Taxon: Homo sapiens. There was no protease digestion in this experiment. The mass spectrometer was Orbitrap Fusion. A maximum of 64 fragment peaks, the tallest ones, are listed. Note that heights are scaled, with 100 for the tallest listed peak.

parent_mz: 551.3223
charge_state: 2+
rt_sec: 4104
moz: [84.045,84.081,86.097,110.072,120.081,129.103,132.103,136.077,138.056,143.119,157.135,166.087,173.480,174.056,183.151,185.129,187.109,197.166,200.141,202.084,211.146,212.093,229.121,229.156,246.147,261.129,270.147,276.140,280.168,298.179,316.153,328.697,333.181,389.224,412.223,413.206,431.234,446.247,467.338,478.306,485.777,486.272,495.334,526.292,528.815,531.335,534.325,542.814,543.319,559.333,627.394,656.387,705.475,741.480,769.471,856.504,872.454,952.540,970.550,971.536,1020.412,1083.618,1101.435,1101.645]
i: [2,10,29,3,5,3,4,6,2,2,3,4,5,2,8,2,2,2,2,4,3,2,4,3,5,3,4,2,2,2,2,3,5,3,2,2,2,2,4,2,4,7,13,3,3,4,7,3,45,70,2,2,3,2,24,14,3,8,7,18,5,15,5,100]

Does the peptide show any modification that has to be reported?
Yes. Modification(s): oxidation on M2.

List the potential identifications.
KM(+15.99)LGIPISNI
Posterior probability: 99%

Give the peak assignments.
84.08 is imm K-NH3 | 86.10 is imm L/I | 132.10 is y1 | 183.15 is internal IP-CO | 202.08 is internal SN | 211.15 is internal IP | 229.12 is y2-NH3 | 246.15 is y2 | 261.13 is internal M(+15.99)L | 276.14 is b2 | 280.17 is b5(2+) | 298.18 is internal PIS | 316.15 is y3-NH3 | 328.70 is b6(2+) | 333.18 is y3 | 389.22 is b3 | 412.22 is internal PISN | 431.23 is internal M(+15.99)LGI | 446.25 is b4 | 485.78 is b9(2+) | 495.33 is b5-CH4SO | 526.29 is y5-NH3 | 531.34 is a5 | 542.81 is parent-NH3(2+) | 543.32 is y5 | 559.33 is b5 | 656.39 is b6 | 705.48 is b7-CH4SO | 741.48 is a7 | 769.47 is b7 | 856.50 is b8 | 952.54 is b9-H2O | 970.55 is b9 | 1101.65 is parent